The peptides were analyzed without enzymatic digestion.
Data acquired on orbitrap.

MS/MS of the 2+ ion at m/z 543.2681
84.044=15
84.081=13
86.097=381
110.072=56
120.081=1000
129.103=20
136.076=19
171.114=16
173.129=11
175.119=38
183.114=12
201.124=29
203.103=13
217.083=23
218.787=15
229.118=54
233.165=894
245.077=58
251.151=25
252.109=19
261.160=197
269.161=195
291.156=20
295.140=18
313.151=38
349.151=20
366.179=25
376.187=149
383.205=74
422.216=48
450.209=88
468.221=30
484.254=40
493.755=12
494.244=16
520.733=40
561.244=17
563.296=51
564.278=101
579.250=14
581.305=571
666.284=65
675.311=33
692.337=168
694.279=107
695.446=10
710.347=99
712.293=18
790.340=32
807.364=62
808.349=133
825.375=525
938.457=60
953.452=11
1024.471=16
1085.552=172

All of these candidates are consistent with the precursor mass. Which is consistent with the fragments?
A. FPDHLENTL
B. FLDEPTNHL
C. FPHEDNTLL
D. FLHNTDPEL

Selected: B, FLDEPTNHL. Matched b and y ions: 1 for A, 10 for B, 1 for C and 3 for D.

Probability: 99%
Fragment ions: immonium E-H2O 84.044, immonium L/I 86.097, immonium H 110.072, immonium F 120.081, internal LD-CO 201.124, internal DE-CO 217.083, internal LD 229.118, a2 233.165, internal DE 245.077, y2-H2O 251.151, internal NH 252.109, b2 261.160, y2 269.161, y5²⁺ 291.156, internal PTN-H2O 295.140, internal PTN 313.151, y3-NH3 366.179, b3 376.187, y3 383.205, internal PTNH 450.209, y4 484.254, y5-H2O 563.296, y5-NH3 564.278, y5 581.305, y6-H2O 692.337, y6 710.347, y7-H2O 807.364, y7-NH3 808.349, y7 825.375, y8 938.457